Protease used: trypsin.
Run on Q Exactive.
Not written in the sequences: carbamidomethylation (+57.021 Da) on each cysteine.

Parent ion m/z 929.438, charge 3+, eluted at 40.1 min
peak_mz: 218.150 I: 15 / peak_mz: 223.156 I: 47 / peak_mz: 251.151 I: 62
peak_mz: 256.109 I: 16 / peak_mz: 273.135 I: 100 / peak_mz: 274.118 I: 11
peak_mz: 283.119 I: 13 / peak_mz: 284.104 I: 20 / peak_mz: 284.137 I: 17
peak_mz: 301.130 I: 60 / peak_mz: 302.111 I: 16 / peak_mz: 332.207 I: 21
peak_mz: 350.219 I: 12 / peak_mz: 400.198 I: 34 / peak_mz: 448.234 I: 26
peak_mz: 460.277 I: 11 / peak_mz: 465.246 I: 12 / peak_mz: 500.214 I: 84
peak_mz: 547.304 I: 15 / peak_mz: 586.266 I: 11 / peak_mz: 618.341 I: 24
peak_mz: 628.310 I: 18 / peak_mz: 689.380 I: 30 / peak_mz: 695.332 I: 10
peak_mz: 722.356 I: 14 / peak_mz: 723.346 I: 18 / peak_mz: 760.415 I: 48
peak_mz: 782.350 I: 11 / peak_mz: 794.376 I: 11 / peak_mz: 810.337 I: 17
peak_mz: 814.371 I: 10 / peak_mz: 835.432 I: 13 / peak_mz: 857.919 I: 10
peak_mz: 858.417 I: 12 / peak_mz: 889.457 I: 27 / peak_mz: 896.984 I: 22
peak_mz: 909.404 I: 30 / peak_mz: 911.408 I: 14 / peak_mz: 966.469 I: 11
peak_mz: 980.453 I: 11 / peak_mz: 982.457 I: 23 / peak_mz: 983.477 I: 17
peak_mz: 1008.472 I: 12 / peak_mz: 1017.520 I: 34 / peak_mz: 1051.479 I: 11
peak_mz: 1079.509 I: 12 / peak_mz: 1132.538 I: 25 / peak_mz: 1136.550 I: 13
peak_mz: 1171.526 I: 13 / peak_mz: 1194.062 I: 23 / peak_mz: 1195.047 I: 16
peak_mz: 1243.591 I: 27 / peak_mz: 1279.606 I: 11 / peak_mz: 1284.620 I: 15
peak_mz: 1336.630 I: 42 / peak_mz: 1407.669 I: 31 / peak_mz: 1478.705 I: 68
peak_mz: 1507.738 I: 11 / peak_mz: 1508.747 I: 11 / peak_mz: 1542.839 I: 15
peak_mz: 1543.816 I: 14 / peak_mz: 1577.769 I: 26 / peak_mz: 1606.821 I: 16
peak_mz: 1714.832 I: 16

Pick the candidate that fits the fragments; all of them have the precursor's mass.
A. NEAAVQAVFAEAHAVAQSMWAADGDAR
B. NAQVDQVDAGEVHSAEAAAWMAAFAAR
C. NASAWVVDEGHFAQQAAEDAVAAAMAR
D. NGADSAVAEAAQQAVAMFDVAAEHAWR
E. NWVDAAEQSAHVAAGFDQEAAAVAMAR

NWVDAAEQSAHVAAGFDQEAAAVAMAR, option E.

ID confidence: very strong, 99%
Explained peaks: y4 (448.234) | y5 (547.304) | y6 (618.341) | y7 (689.380) | y8 (760.415) | y9 (889.457) | y10 (1017.520) | y11 (1132.538) | y12 (1279.606) | y13 (1336.630) | y14 (1407.669) | y15 (1478.705) | y16 (1577.769) | y17 (1714.832) | y17 2+ (857.919) | y23 2+ (1136.550) | y24 2+ (1194.062) | y25 2+ (1243.591) | b2 (301.130) | b3 (400.198) | b5 (586.266) | y14-H2O 2+ (695.332) | b2-H2O (283.119) | b2-NH3 (284.104) | a2 (273.135) | y17 2+ isotope (858.417)
Probable second peptide in the scan: HLVDQELM(+15.99)GMLIELAK, 2+, precursor 928.49. Ions: y2 (218.150) | b2 (251.151) | b3 (350.219) | y4 (460.277) | b4 (465.246) | b7 (835.432)